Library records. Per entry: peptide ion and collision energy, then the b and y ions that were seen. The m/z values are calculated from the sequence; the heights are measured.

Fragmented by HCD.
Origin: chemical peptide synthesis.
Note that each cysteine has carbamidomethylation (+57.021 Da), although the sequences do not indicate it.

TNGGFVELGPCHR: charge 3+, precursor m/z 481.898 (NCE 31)
175.12  73 y1, 216.10  26 b2, 273.12  4 b3, 285.13  35 y4++, 312.18  51 y2,
313.65  26 y5++, 330.14  4 b4, 370.19  16 y6++, 434.71  15 y7++, 472.21  20 y3,
477.21  3 b5, 484.24  13 y8++, 557.78  8 y9++, 569.26  46 y4, 576.28  1 b6,
586.29  3 y10++, 614.80  12 y11++, 626.28  100 y5, 635.29  1 b12++, 671.82  1 y12++,
705.32  4 b7, 739.37  44 y6, 868.41  39 y7, 967.48  8 y8

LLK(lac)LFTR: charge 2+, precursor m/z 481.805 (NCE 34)
175.12  17 y1, 227.18  7 b2, 276.17  7 y2, 368.72  4 y5++, 423.24  28 y3,
425.26  4 y6++, 427.29  11 b3, 536.32  62 y4, 736.44  100 y5, 849.52  31 y6

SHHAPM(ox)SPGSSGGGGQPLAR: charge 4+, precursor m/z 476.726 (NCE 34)
175.12  32 y1, 225.10  10 b2, 228.65  22 y4++, 246.16  9 y2, 265.63  4 b5++,
306.80  2 b9+++, 339.14  5 b6++, 359.24  16 y3, 362.16  6 b3, 382.66  5 b7++,
406.72  2 y9++, 431.19  3 b8++, 433.19  16 b4, 456.29  100 y4, 459.70  13 b9++,
503.21  7 b10++, 522.27  7 y12++, 570.79  5 y13++, 575.24  3 b12++, 603.75  4 b13++,
632.26  3 b14++, 677.28  5 b6, 698.39  3 y7, 764.31  7 b7, 918.39  3 b9

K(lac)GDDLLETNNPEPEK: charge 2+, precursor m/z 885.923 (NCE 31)
147.11  100 y1, 258.14  17 b2, 373.21  79 y3, 422.21  3 b7++, 488.20  33 b4,
599.30  38 y5, 601.28  28 b5, 642.33  60 y11++, 713.35  14 y6, 714.37  4 b6,
757.35  5 y13++, 827.39  16 y7, 843.41  11 b7, 928.44  16 y8, 1057.48  45 y9,
1058.50  7 b9, 1170.56  25 y10, 1283.65  13 y11, 1398.67  2 y12, 1513.70  13 y13,
1570.72  7 y14

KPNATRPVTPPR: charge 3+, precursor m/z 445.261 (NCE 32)
175.12  6 y1, 185.12  2 y3++, 226.15  3 b2, 272.17  3 y2, 333.70  2 y6++,
334.70  2 b6++, 369.22  4 y3, 462.27  4 y8++, 470.27  1 y4, 483.28  1 b9++,
497.79  16 y9++, 512.28  2 b5, 554.81  31 y10++, 580.33  2 b11++, 603.34  100 y11++,
666.39  4 y6, 822.49  1 y7, 1108.62  1 y10

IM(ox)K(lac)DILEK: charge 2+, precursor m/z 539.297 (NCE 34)
147.11  60 y1, 261.13  33 b2, 276.16  26 y2, 389.24  30 y3, 461.24  8 b3,
466.24  3 b7++, 482.75  27 y7++, 502.32  25 y4, 576.27  36 b4, 617.35  36 y5,
689.35  23 b5, 802.44  5 b6, 817.47  100 y6, 964.50  63 y7